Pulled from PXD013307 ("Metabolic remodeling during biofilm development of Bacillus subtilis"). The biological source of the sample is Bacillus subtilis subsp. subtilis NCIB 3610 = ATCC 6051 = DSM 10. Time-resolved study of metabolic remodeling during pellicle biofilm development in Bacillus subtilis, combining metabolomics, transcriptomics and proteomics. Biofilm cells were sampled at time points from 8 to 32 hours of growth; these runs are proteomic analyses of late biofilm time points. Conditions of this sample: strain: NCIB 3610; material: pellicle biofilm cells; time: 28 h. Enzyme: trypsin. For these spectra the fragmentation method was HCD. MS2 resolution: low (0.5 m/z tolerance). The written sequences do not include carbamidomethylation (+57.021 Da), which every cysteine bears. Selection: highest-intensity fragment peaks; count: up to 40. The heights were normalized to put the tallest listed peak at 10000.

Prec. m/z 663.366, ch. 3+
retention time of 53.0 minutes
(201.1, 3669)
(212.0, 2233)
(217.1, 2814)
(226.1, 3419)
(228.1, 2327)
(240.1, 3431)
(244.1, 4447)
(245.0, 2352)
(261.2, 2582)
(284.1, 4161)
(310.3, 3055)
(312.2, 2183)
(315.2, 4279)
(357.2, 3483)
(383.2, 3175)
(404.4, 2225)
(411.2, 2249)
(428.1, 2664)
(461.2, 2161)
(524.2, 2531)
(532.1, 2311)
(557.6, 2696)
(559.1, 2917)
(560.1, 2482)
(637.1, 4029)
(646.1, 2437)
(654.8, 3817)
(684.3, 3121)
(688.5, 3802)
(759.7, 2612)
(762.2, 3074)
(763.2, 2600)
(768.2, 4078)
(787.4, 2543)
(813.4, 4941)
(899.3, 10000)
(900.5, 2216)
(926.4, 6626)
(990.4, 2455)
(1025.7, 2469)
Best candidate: GSVLVTGATGGVGGIAVSMLNK
Confidence: 90%
Chemical formula: C85H150N24O28S; Monoisotopic mass: 1987.0772 Da; Matched intensity: 12%; Cleavages seen: 5 of 21; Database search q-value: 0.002; From protein: Putative quinone oxidoreductase YhfP (yhfP, O07615); Position in protein: 152-173; Taxon: Bacillus subtilis; Residues the ladder does not order: G1-V3, V5-G14, A16-L20, N21-K22
Ions assigned:
(201.1, 3669) (none)
(212.0, 2233) (none)
(217.1, 2814) (none)
(226.1, 3419) (none)
(228.1, 2327) (none)
(240.1, 3431) (none)
(244.1, 4447) (b3+)
(245.0, 2352) (none)
(261.2, 2582) (y2+)
(284.1, 4161) (none)
(310.3, 3055) (none)
(312.2, 2183) (none)
(315.2, 4279) (none)
(357.2, 3483) (b4+)
(383.2, 3175) (none)
(404.4, 2225) (none)
(411.2, 2249) (none)
(428.1, 2664) (none)
(461.2, 2161) (none)
(524.2, 2531) (none)
(532.1, 2311) (none)
(557.6, 2696) (b14++)
(559.1, 2917) (none)
(560.1, 2482) (none)
(637.1, 4029) (none)
(646.1, 2437) (none)
(654.8, 3817) (none)
(684.3, 3121) (none)
(688.5, 3802) (none)
(759.7, 2612) (none)
(762.2, 3074) (y7+)
(763.2, 2600) (none)
(768.2, 4078) (none)
(787.4, 2543) (none)
(813.4, 4941) (none)
(899.3, 10000) (none)
(900.5, 2216) (none)
(926.4, 6626) (none)
(990.4, 2455) (none)
(1025.7, 2469) (none)